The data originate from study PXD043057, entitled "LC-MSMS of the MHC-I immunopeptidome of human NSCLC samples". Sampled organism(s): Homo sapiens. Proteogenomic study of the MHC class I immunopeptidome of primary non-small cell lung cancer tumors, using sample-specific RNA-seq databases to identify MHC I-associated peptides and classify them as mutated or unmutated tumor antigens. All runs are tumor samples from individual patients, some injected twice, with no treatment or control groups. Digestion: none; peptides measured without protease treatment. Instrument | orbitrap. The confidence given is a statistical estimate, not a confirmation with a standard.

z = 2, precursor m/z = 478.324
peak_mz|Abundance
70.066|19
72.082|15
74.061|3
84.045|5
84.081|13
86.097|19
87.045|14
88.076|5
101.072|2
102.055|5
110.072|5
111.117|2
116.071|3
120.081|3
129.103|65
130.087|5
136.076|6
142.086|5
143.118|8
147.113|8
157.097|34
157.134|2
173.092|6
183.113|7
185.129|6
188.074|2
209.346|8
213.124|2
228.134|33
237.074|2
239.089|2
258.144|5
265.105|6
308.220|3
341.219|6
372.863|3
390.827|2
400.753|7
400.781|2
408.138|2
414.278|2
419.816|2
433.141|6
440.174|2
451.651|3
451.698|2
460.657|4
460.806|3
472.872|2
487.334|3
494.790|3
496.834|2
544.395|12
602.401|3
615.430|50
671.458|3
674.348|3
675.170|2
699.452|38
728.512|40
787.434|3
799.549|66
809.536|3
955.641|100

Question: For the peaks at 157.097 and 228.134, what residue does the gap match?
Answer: The step is 71.037; alanine (A) has residue mass 71.037 and matches it.

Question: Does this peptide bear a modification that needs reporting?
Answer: No modification to report.

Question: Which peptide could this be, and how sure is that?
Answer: GVALALRKK (confidence 99%)

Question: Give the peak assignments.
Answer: 147.113 y1; 544.395 y4; 615.430 y5; 308.220 y5++; 728.512 y6; 799.549 y7; 157.097 b2; 228.134 b3; 341.219 b4; 809.536 b8; 130.087 y1-NH3; 414.278 y3-NH3; 129.103 a2; 955.641 prec; 157.134 AL-CO internal; 185.129 AL internal; 72.082 imm V; 84.081 imm K-NH3; 86.097 imm L/I

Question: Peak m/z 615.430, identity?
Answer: The ion at m/z 615.430 is y5, corresponding to the last 5 residues (ALRKK), charge 1+.